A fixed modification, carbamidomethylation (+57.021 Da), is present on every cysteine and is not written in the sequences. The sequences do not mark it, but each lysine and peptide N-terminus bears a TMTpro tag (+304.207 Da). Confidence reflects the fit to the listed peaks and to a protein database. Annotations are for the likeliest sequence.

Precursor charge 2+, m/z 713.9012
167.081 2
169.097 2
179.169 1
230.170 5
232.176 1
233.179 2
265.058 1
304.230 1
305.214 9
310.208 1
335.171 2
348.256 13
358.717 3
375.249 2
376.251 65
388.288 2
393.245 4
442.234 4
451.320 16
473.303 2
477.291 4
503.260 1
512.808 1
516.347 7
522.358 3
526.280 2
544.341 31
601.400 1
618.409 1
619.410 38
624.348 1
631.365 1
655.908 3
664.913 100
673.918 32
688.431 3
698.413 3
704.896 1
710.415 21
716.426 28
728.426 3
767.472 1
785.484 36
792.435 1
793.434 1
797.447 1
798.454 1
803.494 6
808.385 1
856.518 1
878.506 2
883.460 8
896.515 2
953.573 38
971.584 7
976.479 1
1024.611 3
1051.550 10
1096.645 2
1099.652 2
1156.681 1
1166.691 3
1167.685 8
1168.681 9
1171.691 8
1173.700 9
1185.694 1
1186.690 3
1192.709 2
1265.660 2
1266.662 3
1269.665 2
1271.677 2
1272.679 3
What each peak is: 451.320 y1 +K, 522.358 y2 +A, 619.410 y3 +P, 883.460 y5 +PS[+79.9663], 442.234 y5^2, 1051.550 y7 +PA, 526.280 y7^2, 376.251 b1 +A, 473.303 b2 +P, 544.341 b3 +A, 808.385 b5 +PS[+79.9663], 976.479 b7 +PA, 601.400 y3-H2O, 688.431 y4-H3PO4, 785.484 y5-H3PO4, 393.245 y5-H3PO4^2, 856.518 y6-H3PO4, 953.573 y7-H3PO4, 477.291 y7-H3PO4^2, 710.415 b5-H3PO4, 878.506 b7-H3PO4, 348.256 a1, 516.347 a3, 664.913 parent-H3PO4^2, 704.896 parent-H2O^2, 169.097 internal-PA, 265.058 internal-PS[+79.9663], 305.214 whole tag
Possible sequences:
  APAPS[+79.9663]PAK: confident
Modified residues: phosphorylation on S5
Elemental formula: C49[13C]14H106N11[15N]4O19P
Theoretical neutral mass: 1425.7878 Da
Organism: Homo sapiens
Measured neutral mass: 1425.788 Da
Order taken from the database: P4-S5

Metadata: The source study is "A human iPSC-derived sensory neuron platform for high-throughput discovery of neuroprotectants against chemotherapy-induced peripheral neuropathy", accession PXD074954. The biological source of the sample is Homo sapiens. Sample conditions: run type: fraction series; extract: Fe-NTA phosphopeptide enrichment; fraction: 10. The peptides result from digestion with trypsin. Tandem mass spectra were obtained on Orbitrap Ascend by means of HCD fragmentation.